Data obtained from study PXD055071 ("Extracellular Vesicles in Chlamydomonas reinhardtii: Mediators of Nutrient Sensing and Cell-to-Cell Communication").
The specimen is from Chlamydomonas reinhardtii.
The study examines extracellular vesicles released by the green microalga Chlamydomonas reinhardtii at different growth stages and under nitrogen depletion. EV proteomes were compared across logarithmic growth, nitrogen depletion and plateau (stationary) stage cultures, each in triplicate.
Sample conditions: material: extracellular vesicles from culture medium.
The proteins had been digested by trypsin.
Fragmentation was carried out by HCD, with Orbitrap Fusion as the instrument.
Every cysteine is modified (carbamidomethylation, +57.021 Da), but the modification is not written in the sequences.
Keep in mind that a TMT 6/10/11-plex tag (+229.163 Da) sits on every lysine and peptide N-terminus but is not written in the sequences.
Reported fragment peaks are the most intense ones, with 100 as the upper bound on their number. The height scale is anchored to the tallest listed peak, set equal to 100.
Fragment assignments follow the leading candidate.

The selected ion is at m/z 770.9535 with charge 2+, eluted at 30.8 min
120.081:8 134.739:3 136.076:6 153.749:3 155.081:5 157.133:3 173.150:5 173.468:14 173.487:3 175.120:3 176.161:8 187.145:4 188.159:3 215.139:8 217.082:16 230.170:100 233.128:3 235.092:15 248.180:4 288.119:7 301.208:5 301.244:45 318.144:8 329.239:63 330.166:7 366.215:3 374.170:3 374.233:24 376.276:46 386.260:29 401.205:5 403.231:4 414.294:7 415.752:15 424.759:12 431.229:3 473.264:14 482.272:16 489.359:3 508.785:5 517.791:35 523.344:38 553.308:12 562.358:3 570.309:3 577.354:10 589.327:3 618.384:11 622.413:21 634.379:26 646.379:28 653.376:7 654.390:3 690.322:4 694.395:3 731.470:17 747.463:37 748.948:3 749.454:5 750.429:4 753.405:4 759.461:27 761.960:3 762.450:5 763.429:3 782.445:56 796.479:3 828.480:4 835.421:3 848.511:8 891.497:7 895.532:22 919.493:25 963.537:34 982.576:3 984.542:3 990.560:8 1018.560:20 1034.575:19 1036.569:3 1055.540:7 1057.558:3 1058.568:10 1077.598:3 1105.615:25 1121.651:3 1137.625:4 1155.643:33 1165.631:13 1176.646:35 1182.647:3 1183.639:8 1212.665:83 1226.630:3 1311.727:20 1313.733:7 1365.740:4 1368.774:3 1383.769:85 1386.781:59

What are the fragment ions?
immonium F 120.081 | immonium Y 136.076 | tag ion 230.170 | a1 301.244 | GPY internal 318.144 | b1 329.239 | y1 376.276 | b2 386.260 | GPYI internal 431.229 | y2 523.344 | a4 618.384 | y3 622.413 | b4 646.379 | a5 731.470 | b5 759.461 | y4 782.445 | a6 891.497 | y5 895.532 | b6 919.493 | a7 990.560 | b7 1018.560 | y7 1155.643 | b8 1165.631 | y8 1212.665

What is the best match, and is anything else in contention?
VGPYICVFK [confident, 99%]

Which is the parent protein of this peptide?
Uridine 5'-monophosphate synthase (CHLRE_01g048950v5, A0A2K3E7W9), residues 304 to 312.

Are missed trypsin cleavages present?
Zero.